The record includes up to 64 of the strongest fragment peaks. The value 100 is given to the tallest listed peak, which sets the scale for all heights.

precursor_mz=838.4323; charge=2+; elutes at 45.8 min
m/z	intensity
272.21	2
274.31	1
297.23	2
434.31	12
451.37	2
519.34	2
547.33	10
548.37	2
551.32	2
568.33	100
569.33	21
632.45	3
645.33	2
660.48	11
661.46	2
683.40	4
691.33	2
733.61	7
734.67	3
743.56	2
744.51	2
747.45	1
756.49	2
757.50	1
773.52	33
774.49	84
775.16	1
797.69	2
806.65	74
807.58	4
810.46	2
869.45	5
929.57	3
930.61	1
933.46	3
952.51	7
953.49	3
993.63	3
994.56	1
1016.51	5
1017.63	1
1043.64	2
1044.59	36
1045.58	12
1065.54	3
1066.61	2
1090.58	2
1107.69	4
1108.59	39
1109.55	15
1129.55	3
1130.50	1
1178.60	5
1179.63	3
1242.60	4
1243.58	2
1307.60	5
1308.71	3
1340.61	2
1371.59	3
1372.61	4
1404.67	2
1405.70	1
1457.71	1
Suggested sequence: [+304.2054]-ELIM[+15.9949]GEDPAQPR
Match probability: 0.99
Calculated mass: 1674.8554 Da; Intensity explained: 43%; Bond coverage: 7 of 11; Neutral mass: 1674.850 Da; Order not shown by the fragments: G5-E6, P8-Q10, P11-R12
Peak assignments: 272.21 -> y2+, 434.31 -> b1+, 519.34 -> a2+, 547.33 -> b2+, 548.37 -> b2+ isotope, 568.33 -> y5+, 569.33 -> y5+ isotope, 632.45 -> a3+, 660.48 -> b3+, 661.46 -> b3+ isotope, 683.40 -> y6+, 869.45 -> y8+, 993.63 -> b6+, 994.56 -> b6+ isotope, 1016.51 -> y9+, 1017.63 -> y9+ isotope, 1090.58 -> b7-H2O+, 1108.59 -> b7+, 1109.55 -> b7+ isotope, 1129.55 -> y10+, 1130.50 -> y10+ isotope, 1242.60 -> y11+, 1243.58 -> y11+ isotope, 1404.67 -> b10+, 1405.70 -> b10+ isotope

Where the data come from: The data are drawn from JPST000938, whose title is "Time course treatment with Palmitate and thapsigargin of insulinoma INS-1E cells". The sample derives from Rattus rattus. The sample: material: INS-1E insulinoma cells; strain: INS-1E. Peptides were produced with trypsin as the protease. Acquisition: CID on LTQ Orbitrap Velos. Fragment m/z values are accurate only to about 0.5.